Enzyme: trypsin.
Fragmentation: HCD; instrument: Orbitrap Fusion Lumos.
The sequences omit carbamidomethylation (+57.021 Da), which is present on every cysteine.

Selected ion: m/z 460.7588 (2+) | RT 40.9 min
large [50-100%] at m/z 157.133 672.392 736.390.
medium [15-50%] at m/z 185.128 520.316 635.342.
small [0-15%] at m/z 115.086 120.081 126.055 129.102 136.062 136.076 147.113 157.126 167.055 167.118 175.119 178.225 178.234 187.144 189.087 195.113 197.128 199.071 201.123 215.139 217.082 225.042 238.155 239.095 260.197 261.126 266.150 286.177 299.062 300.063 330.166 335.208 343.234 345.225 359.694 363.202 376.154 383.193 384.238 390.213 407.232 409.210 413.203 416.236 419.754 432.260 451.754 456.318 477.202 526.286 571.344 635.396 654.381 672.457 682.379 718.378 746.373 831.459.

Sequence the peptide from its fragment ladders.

Converting the precursor at m/z 460.7588 (2+) to neutral mass gives 919.503 Da.

From a start of water plus a proton (19.018), the y ions read from the C-terminal end:
y1 147.113: +128.095 = K
y2 260.197: +113.084 = L/I
y3 407.232: +147.035 = M(+15.99)
y4 520.316: +113.084 = L/I
y5 635.342: +115.026 = D
y6 736.390: +101.048 = T
Remaining mass between the last y ion and MH+: 184.12 = maybe A + L/I; order not shown

b series, N-terminal residue first, counted from a proton (1.007):
b2 185.128: +184.121 = maybe A + L/I; order not shown
b3 286.177: +101.049 = T

That gives {184.121}TDLM[+15.9949]LK; these steps do not settle the rest. L is written for L/I.

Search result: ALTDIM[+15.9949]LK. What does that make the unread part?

184.121 Da is AL, whose residues add up to 184.121.
Its calculated mass is 919.505 Da, and the precursor gives 919.503.

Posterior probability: 99%
Labelled peaks: 147.113 = y1 +K, 260.197 = y2 +L, 407.232 = y3 +M[+15.9949], 520.316 = y4 +I, 635.342 = y5 +D, 736.390 = y6 +T, 185.128 = b2 +AL, 286.177 = b3 +T, 129.102 = y1-H2O, 343.234 = y3-CH4SO, 456.318 = y4-CH4SO, 571.344 = y5-CH4SO, 672.392 = y6-CH4SO, 718.378 = y6-H2O, 359.694 = y6-H2O++, 831.459 = y7-H2O, 416.236 = y7-H2O++, 167.118 = b2-H2O, 383.193 = b4-H2O, 157.133 = a2, 451.754 = precursor-H2O++, 187.144 = int. LT-CO, 189.087 = int. TD-CO, 197.128 = int. LT-H2O, 199.071 = int. TD-H2O, 215.139 = int. LT, 217.082 = int. TD, 261.126 = int. IM[+15.9949], 330.166 = int. LTD, 376.154 = int. DIM[+15.9949], 477.202 = int. TDIM[+15.9949]